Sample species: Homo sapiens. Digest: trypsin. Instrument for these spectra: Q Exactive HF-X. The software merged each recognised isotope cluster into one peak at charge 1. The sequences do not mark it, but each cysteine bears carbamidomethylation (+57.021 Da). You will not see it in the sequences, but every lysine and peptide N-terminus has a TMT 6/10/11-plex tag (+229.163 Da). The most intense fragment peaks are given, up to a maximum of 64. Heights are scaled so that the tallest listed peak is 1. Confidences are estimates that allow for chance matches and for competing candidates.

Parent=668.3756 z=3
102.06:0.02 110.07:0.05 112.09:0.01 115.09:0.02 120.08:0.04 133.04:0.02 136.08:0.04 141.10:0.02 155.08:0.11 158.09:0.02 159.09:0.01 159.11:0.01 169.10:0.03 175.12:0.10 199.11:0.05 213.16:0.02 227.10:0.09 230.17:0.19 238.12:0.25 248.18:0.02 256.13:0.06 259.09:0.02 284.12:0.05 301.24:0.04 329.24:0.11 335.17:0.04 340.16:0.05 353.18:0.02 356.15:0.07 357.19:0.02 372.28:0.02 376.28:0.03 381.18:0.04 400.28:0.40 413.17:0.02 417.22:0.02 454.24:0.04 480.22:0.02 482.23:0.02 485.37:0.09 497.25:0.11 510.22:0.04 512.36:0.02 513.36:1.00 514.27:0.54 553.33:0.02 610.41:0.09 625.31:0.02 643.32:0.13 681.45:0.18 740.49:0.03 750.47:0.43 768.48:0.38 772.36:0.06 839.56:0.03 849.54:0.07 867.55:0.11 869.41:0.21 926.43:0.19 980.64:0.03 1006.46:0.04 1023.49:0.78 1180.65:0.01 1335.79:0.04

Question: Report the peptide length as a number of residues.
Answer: It contains 18 residues.

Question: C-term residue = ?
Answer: That is arginine (R).

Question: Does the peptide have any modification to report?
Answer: None.

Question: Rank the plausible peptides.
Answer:
  VAIPASVLPGPEEPGGQR: 99%

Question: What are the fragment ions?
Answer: b3+ = 513.36; y10+ = 1023.49; y5+ = 514.27; b6-H2O+ = 750.47; b2+ = 400.28; b6+ = 768.48; internal PAS-H2O = 238.12; y8+ = 869.41; y9+ = 926.43; intact tag = 230.17; b5+ = 681.45; y6+ = 643.32; b1+ = 329.24; b7+ = 867.55; internal PG = 155.08; y5-NH3+ = 497.25; y1+ = 175.12; internal PE = 227.10; a3+ = 485.37; b4+ = 610.41; internal PEE = 356.15; b7-H2O+ = 849.54; y7+ = 772.36; internal PAS = 256.13; internal PE-CO = 199.11; internal PGGQ = 340.16; internal GPE = 284.12; internal PGPE = 381.18; y10-NH3+ = 1006.46; a1+ = 301.24; internal PGPEE = 510.22; a7+ = 839.56; internal PA = 169.10; a6+ = 740.49; b8+ = 980.64; internal GPEE = 413.17; a2+ = 372.28; internal PA-CO = 141.10; y6-H2O+ = 625.31; internal VL = 213.16; internal EE = 259.09; y4+ = 417.22; y1-NH3+ = 158.09; immonium E = 102.06; immonium R-NH3 = 112.09

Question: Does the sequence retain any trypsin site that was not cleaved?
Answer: Zero missed sites.